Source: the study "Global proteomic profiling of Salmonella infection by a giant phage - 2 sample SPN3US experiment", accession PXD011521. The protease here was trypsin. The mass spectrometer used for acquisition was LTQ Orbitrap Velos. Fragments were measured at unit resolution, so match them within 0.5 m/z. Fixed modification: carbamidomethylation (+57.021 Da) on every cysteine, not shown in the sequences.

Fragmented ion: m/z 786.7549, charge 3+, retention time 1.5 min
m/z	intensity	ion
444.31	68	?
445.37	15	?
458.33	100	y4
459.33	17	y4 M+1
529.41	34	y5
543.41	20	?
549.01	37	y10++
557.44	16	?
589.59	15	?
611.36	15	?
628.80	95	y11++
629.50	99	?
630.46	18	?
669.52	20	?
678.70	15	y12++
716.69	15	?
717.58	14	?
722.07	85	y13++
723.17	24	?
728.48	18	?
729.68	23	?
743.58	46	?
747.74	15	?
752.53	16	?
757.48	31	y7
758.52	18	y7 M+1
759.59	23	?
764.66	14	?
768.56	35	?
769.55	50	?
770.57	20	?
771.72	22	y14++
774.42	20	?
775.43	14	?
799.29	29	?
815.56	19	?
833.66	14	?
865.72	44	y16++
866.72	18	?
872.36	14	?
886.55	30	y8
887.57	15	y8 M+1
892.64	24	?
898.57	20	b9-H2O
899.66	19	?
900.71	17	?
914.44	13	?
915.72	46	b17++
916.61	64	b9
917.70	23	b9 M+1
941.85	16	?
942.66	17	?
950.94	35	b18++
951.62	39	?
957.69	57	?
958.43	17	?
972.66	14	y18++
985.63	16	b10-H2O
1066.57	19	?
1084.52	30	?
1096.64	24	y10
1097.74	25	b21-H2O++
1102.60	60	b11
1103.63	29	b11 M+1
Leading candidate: GIPFTLSTVSVCPIEEVAPTIK (confidence 50%); GIPFTLSTVSVCPIEEVAPTLK (confidence 50%)
These differ only by I and L, which have the same mass.
Neutral mass: 2357.243 Da